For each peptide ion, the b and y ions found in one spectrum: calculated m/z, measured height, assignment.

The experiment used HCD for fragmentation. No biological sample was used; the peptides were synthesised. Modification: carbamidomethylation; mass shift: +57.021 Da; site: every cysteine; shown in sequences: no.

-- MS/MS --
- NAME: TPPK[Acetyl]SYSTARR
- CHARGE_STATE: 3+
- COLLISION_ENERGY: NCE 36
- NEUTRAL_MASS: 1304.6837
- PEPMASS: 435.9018
m/e,Int.,assignment
175.119,23,y1
199.108,7,b2
377.204,3,y6 2+
420.720,14,y7 2+
466.266,2,b4
503.305,1,y4
505.773,24,y8 2+
554.299,100,y9 2+
590.337,3,y5
602.825,3,y10 2+
753.400,1,y6
840.432,6,y7
1010.538,1,y8

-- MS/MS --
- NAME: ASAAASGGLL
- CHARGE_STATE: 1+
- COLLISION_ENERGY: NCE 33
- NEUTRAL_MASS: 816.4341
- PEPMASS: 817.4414
m/e,Int.,assignment
132.102,4,y1
159.076,16,b2
230.114,63,b3
245.186,16,y2
301.151,100,b4
302.207,6,y3
359.229,3,y4
372.188,31,b5
446.261,13,y5
459.220,12,b6
516.241,7,b7
517.298,9,y6
573.263,34,b8
588.335,5,y7
686.347,11,b9

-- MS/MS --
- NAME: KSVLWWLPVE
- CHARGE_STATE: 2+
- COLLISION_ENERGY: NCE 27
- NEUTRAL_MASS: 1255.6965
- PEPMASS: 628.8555
m/e,Int.,assignment
148.060,25,y1
247.129,6,y2
315.203,2,b3
344.182,100,y3
400.726,2,b6 2+
428.287,8,b4
457.266,20,y4
505.795,13,b8 2+
614.366,10,b5
643.345,2,y5
800.445,11,b6
829.424,1,y6
913.529,52,b7
1109.651,9,b9

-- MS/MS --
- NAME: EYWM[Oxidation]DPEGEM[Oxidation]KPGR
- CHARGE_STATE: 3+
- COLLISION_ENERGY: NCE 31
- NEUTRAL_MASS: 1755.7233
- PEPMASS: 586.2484
m/e,Int.,assignment
175.119,5,y1
229.148,5,y4 2+
293.113,6,b2
302.665,5,y5 2+
329.193,5,y3
395.697,5,y7 2+
457.288,33,y4
508.745,100,y9 2+
566.259,39,y10 2+
604.324,9,y5
639.776,42,y11 2+
732.816,33,y12 2+
790.388,17,y7
919.430,4,y8
1016.483,17,y9
1131.510,6,y10

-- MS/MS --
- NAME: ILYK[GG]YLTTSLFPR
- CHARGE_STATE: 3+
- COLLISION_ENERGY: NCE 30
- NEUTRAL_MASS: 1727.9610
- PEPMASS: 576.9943
m/e,Int.,assignment
175.119,9,y1
227.175,63,b2
266.666,2,y4 2+
272.172,35,y2
310.182,2,y5 2+
360.706,5,y6 2+
390.239,5,b3
398.224,2,b5 2+
411.229,2,y7 2+
419.240,70,y3
505.289,3,b7 2+
532.324,57,y4
619.356,100,y5
632.377,8,b4
670.372,20,y10 2+
720.404,99,y6
751.904,38,y11 2+
795.440,24,b5
808.446,11,y12 2+
821.452,90,y7
908.524,14,b6
934.536,33,y8
1009.572,4,b7
1097.599,52,y9

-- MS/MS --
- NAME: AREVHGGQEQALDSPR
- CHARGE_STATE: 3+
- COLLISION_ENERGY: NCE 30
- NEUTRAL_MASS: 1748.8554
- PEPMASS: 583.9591
m/e,Int.,assignment
175.119,8,y1
228.146,2,b2
272.172,10,y2
294.161,2,y5 2+
297.161,28,b5 2+
325.672,22,b6 2+
354.183,23,b7 2+
357.188,7,b3
359.204,62,y3
418.212,68,b8 2+
456.257,25,b4
474.231,50,y4
482.733,81,b9 2+
522.259,1,y9 2+
546.763,100,b10 2+
579.281,7,y11 2+
582.281,72,b11 2+
587.315,64,y5
593.315,50,b5
638.823,12,b12 2+
647.810,14,y12 2+
650.337,8,b6
658.352,86,y6
696.337,36,b13 2+
697.345,6,y13 2+
707.358,17,b7
739.853,4,b14 2+
786.410,48,y7
788.379,1,b15 2+
835.417,15,b8
915.453,37,y8
964.460,13,b9
1043.512,6,y9
1092.518,1,b10
1100.533,9,y10
1157.555,18,y11

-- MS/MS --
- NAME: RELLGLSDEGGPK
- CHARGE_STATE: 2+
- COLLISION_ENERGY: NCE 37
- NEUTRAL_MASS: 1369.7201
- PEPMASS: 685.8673
m/e,Int.,assignment
147.113,27,y1
244.166,93,y2
286.151,9,b2
301.187,44,y3
341.716,2,b6 2+
358.208,62,y4
385.232,2,b7 2+
399.235,8,b3
487.251,45,y5
507.267,1,b9 2+
512.319,14,b4
569.341,16,b5
602.278,6,y6
682.425,20,b6
689.310,14,y7
769.457,11,b7
802.394,4,y8
859.416,15,y9
884.484,100,b8
972.500,7,y10
1013.526,21,b9
1070.548,19,b10
1085.584,6,y11
1127.569,61,b11
1214.626,4,y12
1224.622,2,b12

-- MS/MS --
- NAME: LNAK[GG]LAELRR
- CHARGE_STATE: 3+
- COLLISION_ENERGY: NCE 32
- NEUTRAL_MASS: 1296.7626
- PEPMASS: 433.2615
m/e,Int.,assignment
175.119,13,y1
222.656,8,y3 2+
228.134,9,b2
299.171,1,b3
322.696,4,y5 2+
379.238,15,y6 2+
444.304,4,y3
500.307,14,y7 2+
535.825,76,y8 2+
541.309,5,b4
573.347,2,y4
592.847,100,y9 2+
644.384,5,y5
757.468,5,y6